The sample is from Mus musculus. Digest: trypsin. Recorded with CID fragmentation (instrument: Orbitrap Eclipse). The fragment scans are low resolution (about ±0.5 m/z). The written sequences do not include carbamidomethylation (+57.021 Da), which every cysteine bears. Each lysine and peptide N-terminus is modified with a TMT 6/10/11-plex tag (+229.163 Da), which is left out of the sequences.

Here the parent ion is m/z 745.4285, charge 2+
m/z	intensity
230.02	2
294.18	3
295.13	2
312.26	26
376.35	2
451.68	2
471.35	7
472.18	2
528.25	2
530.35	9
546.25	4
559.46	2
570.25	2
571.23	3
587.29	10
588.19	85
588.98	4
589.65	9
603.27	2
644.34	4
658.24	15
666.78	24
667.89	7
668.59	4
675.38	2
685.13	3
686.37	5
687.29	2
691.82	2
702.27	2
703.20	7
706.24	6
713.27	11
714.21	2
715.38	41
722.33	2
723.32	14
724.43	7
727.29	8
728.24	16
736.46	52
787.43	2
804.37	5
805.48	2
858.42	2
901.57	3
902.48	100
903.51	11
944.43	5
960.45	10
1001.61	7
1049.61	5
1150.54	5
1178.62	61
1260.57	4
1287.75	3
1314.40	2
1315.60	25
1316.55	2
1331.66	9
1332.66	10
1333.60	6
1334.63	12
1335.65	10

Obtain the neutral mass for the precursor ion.
1488.842 Da = 2 × (m/z − 1.00728).

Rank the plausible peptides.
KVTDFEHR [very strong]

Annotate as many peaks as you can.
294.18 y2-H2O, 312.26 y2, 570.25 y4-H2O, 571.23 y4-NH3, 587.29 b1, 588.19 y4, 589.65 b6++, 658.24 a2 or b7++, 668.59 b2-H2O, 685.13 y5-H2O, 686.37 b2, 687.29 b2 isotope, 703.20 y5, 736.46 precursor-H2O++, 787.43 b3, 804.37 y6, 805.48 y6 isotope, 902.48 b4, 1049.61 b5, 1150.54 a6, 1178.62 b6, 1287.75 a7, 1315.60 b7, 1316.55 b7 isotope

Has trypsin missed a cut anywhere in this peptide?
Yes: after K1 (1 in all).